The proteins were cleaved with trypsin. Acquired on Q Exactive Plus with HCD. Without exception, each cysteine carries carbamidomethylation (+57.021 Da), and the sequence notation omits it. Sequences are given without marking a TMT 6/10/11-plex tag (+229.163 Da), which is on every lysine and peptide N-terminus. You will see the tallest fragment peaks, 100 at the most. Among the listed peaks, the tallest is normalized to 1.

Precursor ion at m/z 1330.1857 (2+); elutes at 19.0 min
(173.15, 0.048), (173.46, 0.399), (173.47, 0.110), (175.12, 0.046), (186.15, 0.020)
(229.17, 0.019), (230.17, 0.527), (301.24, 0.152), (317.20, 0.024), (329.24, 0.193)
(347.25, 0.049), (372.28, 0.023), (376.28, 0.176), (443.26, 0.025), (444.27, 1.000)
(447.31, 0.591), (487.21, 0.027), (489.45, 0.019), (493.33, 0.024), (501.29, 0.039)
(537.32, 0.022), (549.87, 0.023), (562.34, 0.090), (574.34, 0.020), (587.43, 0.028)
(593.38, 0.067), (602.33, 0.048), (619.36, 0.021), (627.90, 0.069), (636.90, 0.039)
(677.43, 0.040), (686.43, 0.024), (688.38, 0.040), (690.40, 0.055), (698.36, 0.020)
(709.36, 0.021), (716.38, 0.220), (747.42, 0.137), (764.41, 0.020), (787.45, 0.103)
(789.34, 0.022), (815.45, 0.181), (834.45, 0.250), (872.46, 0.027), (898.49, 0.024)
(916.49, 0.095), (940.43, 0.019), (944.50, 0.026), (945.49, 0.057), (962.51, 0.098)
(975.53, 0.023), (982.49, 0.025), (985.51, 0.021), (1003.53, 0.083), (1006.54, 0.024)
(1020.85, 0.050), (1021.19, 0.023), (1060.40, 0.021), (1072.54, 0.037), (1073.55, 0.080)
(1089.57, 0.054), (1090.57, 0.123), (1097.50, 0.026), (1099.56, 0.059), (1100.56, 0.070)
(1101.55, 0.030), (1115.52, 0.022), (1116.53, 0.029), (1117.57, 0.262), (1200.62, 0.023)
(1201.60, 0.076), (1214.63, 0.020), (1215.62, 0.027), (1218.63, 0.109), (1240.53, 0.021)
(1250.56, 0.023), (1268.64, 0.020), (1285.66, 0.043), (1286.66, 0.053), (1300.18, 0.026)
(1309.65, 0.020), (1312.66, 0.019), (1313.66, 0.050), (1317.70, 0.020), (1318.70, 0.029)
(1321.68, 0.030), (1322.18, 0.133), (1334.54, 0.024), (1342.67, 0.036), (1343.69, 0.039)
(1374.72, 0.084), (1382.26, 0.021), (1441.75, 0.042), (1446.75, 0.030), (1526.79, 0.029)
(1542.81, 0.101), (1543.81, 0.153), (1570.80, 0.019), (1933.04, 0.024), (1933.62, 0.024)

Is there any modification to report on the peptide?
Affirmative: deamidation on N2.

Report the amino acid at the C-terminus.
K, that is, lysine.

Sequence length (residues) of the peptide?
It contains 22 residues.

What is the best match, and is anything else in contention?
VN(deam)GTNVTSNPAGVQQQSGQDAK (confidence 99%)

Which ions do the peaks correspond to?
tag ion = 230.17, a1 = 301.24, b1 = 329.24, y1 = 376.28, b2 = 444.27, y2 = 447.31, b3 = 501.29, y3 = 562.34, a4 = 574.34, b4 = 602.33, a5 = 688.38, y4 = 690.40, b5-H2O = 698.36, b5 = 716.38, y5 = 747.42, a6 = 787.45, b6 = 815.45, y6 = 834.45, b7-H2O = 898.49, b7 = 916.49, y7-H2O = 944.50, y7-NH3 = 945.49, y7 = 962.51, a8 = 975.53, b8-H2O = 985.51, b8 = 1003.53, y8-NH3 = 1073.55, a9 = 1089.57, y8 = 1090.57, b9-H2O = 1099.56, b9-H2O 13C = 1100.56, b9 = 1117.57, y9-H2O = 1200.62, y9-NH3 = 1201.60, b10 = 1214.63, y9 = 1218.63, b11-NH3 = 1268.64, b11 = 1285.66, b11 13C = 1286.66, y10 = 1317.70, y10 13C = 1318.70, prec-NH3²⁺ = 1321.68, b12 = 1342.67, b12 13C = 1343.69, y11 = 1374.72, b13 = 1441.75, y13 = 1542.81, y13 13C = 1543.81

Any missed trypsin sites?
There are none.

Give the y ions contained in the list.
y1, y2, y3, y4, y5, y6, y7, y8, y9, y10, y11 and y13.